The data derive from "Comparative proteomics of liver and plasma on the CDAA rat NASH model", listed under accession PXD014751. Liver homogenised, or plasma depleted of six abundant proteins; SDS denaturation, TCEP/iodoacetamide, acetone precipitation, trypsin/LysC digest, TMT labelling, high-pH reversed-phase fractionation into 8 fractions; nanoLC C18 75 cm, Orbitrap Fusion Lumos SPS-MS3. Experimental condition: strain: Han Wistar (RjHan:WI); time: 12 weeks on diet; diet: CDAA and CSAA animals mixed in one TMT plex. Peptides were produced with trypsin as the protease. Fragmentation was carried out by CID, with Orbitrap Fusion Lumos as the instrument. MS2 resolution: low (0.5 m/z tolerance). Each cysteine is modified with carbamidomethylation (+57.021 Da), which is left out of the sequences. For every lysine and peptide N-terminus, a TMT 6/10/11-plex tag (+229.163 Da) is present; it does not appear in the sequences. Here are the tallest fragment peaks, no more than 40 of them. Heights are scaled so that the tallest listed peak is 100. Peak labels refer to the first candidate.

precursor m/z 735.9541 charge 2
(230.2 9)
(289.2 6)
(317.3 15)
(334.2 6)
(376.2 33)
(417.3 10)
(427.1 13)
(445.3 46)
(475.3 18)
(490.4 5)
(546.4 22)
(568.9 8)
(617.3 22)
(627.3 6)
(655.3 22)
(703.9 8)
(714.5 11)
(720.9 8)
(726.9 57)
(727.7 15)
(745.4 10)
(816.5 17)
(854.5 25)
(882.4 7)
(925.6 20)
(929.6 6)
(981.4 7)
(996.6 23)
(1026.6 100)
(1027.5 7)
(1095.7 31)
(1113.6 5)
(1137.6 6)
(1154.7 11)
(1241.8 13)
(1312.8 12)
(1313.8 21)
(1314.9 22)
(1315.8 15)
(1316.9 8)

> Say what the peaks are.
{"y1": 376.2, "y2": 475.3, "y3": 546.4, "y4": 617.3, "y5": 745.4, "y6": 816.5, "y7": 929.6, "y8": 1026.6, "y9": 1154.7, "b1": 317.3, "b2": 445.3, "b4": 655.3, "b6": 854.5, "b7": 925.6, "b8": 996.6, "b9": 1095.7, "y9-17": 1137.6, "b2-18": 427.1, "a1": 289.2, "a2": 417.3, "a4": 627.3, "precursor-18^2+": 726.9, "y8 iso1": 1027.5}

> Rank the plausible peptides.
SQPLAQAAVK (confidence 99%)